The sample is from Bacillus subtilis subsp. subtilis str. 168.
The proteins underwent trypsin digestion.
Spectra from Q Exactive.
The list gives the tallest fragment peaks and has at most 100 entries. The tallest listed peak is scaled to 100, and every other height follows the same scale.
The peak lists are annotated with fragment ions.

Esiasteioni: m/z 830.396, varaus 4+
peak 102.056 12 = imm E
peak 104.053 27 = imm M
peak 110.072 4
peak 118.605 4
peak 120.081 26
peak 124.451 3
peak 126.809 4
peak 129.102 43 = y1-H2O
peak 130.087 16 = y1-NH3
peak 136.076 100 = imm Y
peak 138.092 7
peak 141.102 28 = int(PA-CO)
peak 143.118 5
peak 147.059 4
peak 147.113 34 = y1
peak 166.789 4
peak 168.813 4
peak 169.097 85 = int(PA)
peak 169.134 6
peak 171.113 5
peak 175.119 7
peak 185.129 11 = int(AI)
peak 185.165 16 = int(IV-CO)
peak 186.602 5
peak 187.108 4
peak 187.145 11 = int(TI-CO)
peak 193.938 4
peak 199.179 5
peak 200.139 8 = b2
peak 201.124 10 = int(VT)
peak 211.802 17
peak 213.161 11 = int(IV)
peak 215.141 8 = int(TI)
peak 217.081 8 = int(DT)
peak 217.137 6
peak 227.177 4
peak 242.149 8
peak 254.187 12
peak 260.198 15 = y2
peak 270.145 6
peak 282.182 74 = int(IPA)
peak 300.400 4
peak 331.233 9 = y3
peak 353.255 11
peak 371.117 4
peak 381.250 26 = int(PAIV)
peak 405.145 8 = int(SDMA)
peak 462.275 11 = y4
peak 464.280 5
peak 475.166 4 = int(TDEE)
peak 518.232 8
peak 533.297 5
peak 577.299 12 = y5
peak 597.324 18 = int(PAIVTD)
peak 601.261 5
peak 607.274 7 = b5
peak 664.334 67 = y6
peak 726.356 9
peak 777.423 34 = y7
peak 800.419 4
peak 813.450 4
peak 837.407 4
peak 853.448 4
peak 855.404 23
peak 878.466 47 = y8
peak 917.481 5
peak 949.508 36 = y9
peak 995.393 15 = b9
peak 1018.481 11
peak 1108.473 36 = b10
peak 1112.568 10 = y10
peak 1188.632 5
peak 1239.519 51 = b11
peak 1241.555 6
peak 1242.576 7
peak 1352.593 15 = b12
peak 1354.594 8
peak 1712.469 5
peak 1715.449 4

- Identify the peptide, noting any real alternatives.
  AKYEDGDTDLMIPAIVTDEEYATISDMAIK
Estimated confidence: 99%

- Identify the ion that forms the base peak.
  You are looking at imm Y at m/z 136.076, which corresponds to the immonium ion of tyrosine.

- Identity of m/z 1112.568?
  The ion y10 accounts for m/z 1112.568: the last 10 residues (YATISDMAIK), charge 1+.

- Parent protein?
  D-alanine--D-alanine ligase (ddl, P96612), residues 249 to 278 (not unique: other genes encoding it, 1).